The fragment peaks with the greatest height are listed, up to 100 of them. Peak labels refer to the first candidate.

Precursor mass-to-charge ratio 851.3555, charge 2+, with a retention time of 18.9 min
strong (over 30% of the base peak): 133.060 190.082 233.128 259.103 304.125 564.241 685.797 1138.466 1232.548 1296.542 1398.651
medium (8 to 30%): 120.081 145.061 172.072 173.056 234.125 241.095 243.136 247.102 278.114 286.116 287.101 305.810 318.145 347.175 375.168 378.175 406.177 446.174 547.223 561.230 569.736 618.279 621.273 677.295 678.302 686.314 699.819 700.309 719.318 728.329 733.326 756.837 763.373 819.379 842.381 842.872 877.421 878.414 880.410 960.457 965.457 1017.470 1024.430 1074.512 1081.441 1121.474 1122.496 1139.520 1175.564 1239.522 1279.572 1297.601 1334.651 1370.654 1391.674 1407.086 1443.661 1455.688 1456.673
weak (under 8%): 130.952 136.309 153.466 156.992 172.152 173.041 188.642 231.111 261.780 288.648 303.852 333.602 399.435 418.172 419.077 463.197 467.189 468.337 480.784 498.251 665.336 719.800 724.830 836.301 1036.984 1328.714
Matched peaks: 133.060 y1 +N, 190.082 y2 +G, 247.102 y3 +G, 304.125 y4 +G, 467.189 y5 +Y, 564.241 y6 +P, 621.273 y7 +G, 1239.522 y13, 1296.542 y14 +G, 145.061 b2 +SG, 259.103 b3 +N, 406.177 b4 +F, 463.197 b5 +G, 1024.430 b10, 1081.441 b11 +G, 1138.466 b12 +G, 569.736 b12 2+, 172.072 y2-H2O, 173.056 y2-NH3, 286.116 y4-H2O, 287.101 y4-NH3, 547.223 y6-NH3, 1232.548 y14-CH4SO, 241.095 b3-H2O, 446.174 b5-NH3, 561.230 b12-NH3 2+, 719.800 b15-NH3 2+, 231.111 a3, 378.175 a4, 278.114 int(YGG), 318.145 int(GPY), 375.168 int(GGPY), 120.081 immonium F
Suggested sequence: SGNFGGSRNM[+15.9949]GGPYGGGN 99%
Elemental formula: C68H100N24O26S
Intensity explained: 55%
Bonds covered: 12 of 17
Taxon: Homo sapiens
Observed mass: 1700.696 Da
Residues the ladder does not order: S1-G2, G6-M10

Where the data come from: The specimen is from Homo sapiens. Fragmentation mode: HCD.